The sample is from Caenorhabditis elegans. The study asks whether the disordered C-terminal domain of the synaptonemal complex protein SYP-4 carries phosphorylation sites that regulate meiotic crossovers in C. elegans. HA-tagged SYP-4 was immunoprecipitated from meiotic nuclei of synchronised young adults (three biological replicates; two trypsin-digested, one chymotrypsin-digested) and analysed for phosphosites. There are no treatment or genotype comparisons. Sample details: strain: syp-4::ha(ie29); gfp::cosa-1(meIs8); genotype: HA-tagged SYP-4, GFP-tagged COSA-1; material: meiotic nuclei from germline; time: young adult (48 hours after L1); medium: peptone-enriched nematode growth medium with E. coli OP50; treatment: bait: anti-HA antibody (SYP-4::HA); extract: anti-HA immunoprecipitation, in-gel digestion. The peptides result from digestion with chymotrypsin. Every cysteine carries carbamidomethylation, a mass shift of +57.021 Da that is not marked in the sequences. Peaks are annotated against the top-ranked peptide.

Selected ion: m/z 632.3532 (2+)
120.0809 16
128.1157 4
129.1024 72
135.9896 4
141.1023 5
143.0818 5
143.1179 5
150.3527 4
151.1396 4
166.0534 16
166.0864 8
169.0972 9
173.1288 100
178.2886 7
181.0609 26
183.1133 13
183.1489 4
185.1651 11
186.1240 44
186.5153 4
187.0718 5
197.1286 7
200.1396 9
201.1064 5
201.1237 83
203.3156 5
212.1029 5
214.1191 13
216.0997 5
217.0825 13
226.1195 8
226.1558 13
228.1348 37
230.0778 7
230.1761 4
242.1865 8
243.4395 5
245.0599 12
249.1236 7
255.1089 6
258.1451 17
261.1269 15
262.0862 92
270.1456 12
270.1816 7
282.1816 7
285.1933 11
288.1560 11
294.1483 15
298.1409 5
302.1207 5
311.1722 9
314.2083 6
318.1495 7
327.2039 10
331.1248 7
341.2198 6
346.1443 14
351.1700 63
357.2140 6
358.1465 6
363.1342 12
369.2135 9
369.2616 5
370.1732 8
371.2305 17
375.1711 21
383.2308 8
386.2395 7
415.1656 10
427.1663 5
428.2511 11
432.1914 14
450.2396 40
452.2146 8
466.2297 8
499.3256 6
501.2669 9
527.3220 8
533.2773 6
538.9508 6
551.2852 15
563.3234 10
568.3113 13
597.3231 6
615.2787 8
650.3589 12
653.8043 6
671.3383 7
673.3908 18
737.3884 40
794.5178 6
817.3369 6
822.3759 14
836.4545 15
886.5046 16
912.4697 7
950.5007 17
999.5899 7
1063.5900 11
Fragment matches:
y(1)+: 166.0534
a(2)+: 173.1288
b(2)-H2O+: 183.1133
b(2)+: 201.1237
int. SSI-H2O: 270.1456
int. IVG: 270.1816
int. VGK: 285.1933
int. SSI: 288.1560
y(2)+: 294.1483
b(3)+: 314.2083
int. INV: 327.2039
int. IIN: 341.2198
y(3)+: 351.1700
int. SIVG: 357.2140
y(4)-CH4SO+: 386.2395
b(4)+: 428.2511
y(4)+: 450.2396
a(5)+: 499.3256
b(5)+: 527.3220
y(5)+: 563.3234
b(6)-NH3+: 597.3231
y(6)+: 650.3589
y(7)-CH4SO+: 673.3908
y(7)+: 737.3884
y(8)+: 836.4545
y(9)-CH4SO+: 886.5046
y(9)+: 950.5007
y(10)-CH4SO+: 999.5899
y(10)+: 1063.5900
Match: SIINVSSIVGKM(+15.99)
Est. probability: 0.99
Other possibilities: none close
Mods: oxidation on M12
Elemental formula: C54H98N14O18S
Error: +1.1 ppm
Intensity explained: 42%
Backbone bonds with an ion: 10 of 11
Peptide ends: one end was not made by the enzyme
Order taken from the database: S1-I2